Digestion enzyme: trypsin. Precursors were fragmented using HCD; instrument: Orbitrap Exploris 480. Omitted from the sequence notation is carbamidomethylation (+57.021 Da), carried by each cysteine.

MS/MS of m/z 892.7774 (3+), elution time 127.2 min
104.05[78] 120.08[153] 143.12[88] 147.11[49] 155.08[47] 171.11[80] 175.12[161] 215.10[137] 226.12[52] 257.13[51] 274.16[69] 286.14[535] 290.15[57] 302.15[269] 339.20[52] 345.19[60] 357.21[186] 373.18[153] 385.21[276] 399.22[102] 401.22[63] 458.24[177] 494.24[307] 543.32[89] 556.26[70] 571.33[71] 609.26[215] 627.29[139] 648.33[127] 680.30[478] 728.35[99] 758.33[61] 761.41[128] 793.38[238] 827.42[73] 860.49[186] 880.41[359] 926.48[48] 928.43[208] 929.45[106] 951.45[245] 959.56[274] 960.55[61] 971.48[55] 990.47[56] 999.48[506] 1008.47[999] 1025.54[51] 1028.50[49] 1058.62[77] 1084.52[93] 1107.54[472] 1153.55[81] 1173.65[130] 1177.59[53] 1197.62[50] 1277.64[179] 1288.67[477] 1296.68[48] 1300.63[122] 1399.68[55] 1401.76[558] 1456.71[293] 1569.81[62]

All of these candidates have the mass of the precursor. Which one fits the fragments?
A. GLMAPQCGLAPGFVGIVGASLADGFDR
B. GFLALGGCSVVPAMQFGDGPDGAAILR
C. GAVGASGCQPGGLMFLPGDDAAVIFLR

The answer is A. A count of matched b and y ions gives 22 for A, 1 for B and 1 for C.

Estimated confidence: 99%
Peak annotations:
ion	m/z
imm(M)	104.05
imm(F)	120.08
a2	143.12
int(PG)	155.08
b2	171.11
y1	175.12
int(PQ)	226.12
a3	274.16
y2	290.15
b3	302.15
int(GLAP)	339.20
a4	345.19
b4	373.18
int(PGFV)	401.22
int(PGFVG)	458.24
y4	494.24
int(PQCGL)	556.26
int(PGFVGI)	571.33
y5	609.26
int(PQCGLA)	627.29
y6	680.30
b7	758.33
y7	793.38
y8	880.41
b9	928.43
y9	951.45
a10	971.48
y10-H2O	990.47
b10	999.48
y10	1008.47
y11	1107.54
b12	1153.55
y13	1277.64
b13	1300.63
b14	1399.68
b15	1456.71
b16	1569.81
Probably co-isolated: VDAVIDDVVVLSEWVK [z=2] - y1 147.11, b2 215.10, b3 286.14, b4 385.21, y5 648.33, y6 761.41, b8 827.42, y7 860.49, b9 926.48, y8 959.56, b10 1025.54, y9 1058.62, y10 1173.65, y11 1288.67, y12 1401.76